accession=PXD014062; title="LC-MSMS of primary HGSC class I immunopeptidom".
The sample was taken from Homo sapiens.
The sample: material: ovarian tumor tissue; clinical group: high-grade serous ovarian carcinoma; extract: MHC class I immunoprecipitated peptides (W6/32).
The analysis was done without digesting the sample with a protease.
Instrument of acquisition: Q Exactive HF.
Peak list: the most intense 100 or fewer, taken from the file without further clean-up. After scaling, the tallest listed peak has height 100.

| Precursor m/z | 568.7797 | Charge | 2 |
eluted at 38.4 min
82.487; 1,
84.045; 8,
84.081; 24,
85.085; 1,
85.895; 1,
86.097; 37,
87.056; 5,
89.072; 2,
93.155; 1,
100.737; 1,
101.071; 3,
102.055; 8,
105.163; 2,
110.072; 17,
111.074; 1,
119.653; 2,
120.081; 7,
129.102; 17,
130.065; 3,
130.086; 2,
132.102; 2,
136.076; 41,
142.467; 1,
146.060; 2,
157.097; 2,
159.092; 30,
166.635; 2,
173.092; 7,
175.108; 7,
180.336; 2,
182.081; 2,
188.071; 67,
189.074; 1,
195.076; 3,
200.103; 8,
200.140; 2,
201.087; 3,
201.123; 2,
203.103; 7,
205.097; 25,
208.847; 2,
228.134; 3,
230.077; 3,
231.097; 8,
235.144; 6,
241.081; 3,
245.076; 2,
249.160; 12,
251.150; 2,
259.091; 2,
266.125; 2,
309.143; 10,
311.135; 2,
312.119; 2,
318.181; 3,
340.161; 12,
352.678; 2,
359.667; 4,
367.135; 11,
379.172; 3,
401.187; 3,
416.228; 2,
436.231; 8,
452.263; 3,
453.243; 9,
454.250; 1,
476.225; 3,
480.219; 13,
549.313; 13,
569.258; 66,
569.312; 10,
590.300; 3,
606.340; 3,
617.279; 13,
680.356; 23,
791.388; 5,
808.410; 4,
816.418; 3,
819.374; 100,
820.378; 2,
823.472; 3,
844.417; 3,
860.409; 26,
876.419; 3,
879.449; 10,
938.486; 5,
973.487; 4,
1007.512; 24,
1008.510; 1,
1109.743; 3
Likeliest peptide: TTHLHNDLW
Estimated confidence: secure
Competing matches: none close
Modifications: none
Precursor error: +3.3 ppm
Bonds covered: 7 of 8
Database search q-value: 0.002
Organism: Homo sapiens
Precursor neutral mass: 1135.545 Da
Order not shown by the fragments: none
Identified fragments: b7 (819.374); Imm-L/I (86.097); Imm-W (159.092); y1 (205.097); Imm-H (110.072); LHND internal (480.219); b3 (340.161); HND internal (367.135); b4 (453.243); a2 (175.108); b2 (203.103); Imm-N (87.056); b7-H2O²⁺ (401.187); y2 (318.181); b5 (590.300); b7 13C (820.378); b6²⁺ (352.678); Imm-H 13C (111.074); b4 13C (454.250)